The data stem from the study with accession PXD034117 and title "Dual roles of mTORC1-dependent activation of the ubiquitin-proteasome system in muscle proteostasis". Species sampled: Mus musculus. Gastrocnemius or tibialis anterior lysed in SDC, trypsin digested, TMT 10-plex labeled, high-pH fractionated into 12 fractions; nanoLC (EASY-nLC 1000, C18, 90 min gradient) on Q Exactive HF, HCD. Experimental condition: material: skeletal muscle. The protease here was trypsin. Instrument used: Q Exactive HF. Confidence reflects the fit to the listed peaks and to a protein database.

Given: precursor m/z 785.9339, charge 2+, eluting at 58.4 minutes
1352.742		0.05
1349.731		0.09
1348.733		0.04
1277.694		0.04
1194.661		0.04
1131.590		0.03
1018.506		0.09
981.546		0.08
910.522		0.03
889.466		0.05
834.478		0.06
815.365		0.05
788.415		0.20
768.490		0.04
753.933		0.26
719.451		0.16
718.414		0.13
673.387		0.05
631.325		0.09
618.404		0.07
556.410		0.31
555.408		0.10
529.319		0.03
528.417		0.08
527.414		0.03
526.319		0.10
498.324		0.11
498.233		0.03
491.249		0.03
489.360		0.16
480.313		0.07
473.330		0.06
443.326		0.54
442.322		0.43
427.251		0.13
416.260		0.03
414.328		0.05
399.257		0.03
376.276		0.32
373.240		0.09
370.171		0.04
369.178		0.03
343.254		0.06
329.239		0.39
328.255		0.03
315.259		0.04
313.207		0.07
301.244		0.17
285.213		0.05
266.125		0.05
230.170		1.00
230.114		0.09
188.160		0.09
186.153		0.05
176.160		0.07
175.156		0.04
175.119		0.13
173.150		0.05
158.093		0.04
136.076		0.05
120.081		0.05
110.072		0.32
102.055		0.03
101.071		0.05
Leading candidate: [TMT6plex]-M[Oxidation]NVFDTELK[TMT6plex] (high)
Modified residues: a TMT 6/10/11-plex tag on the N-terminus, oxidation on M1 and a TMT 6/10/11-plex tag on K9 | Chemical formula: C64[13C]8H117N13[15N]2O21S | Precursor error: +3.4 ppm | Bonds covered: 8 of 8 | Neutral mass: 1569.853 Da
Explained peaks: immonium E at 102.055 | immonium F at 120.081 | tag ion at 230.170 | y1 at 376.276 | b2-CH4SO at 427.251 | y2 at 489.360 | b2 at 491.249 | b3-CH4SO at 526.319 | y3 at 618.404 | b4-CH4SO at 673.387 | y4 at 719.451 | precursor-CH4SO 2+ at 753.933 | b5-CH4SO at 788.415 | y5 at 834.478 | b6-CH4SO at 889.466 | y6 at 981.546 | b7-CH4SO at 1018.506 | b8-CH4SO at 1131.590 | y8 at 1194.661